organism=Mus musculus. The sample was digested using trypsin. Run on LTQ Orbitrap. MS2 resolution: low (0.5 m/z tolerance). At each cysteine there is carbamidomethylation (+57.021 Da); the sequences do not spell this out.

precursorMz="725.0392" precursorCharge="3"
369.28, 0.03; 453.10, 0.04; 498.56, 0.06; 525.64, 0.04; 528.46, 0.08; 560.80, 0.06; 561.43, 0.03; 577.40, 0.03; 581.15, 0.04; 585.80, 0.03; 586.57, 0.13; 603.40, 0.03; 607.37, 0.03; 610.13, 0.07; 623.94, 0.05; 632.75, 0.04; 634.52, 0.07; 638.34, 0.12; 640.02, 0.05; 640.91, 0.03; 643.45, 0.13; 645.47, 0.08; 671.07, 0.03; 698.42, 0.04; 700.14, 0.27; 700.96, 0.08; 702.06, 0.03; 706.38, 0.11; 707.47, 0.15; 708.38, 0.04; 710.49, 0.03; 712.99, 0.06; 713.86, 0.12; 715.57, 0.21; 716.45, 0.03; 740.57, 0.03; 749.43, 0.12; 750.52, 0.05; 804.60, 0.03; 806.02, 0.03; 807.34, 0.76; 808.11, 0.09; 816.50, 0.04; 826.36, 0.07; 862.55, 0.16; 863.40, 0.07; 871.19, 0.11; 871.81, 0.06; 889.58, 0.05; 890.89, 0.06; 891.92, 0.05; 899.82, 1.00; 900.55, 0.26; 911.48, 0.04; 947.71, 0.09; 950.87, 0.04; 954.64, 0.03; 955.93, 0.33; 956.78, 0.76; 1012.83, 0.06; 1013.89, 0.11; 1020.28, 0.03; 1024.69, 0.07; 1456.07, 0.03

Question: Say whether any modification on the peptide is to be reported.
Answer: Yes. Reportable: a heavy SILAC label on R19.

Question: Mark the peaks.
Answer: 528.46 -> y_4, 561.43 -> b_5, 585.80 -> y_10++, 643.45 -> y_11++, 700.14 -> y_12++, 710.49 -> y_6-H2O, 749.43 -> y_13++, 807.34 -> y_14++, 871.19 -> y_15++, 899.82 -> y_16++, 955.93 -> y_17++, 1013.89 -> y_18++

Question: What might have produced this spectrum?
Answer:
* FDLGQDVIDFTGHSLALYR[Label:13C(6)], probability 0.99

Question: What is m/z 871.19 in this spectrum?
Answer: m/z 871.19 is due to y_15++, that is, the last 15 residues (QDVIDFTGHSLALYR), charge 2+.

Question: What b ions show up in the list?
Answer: b5.

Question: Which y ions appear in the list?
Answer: y4, y10, y11, y12, y13, y14, y15, y16, y17 and y18.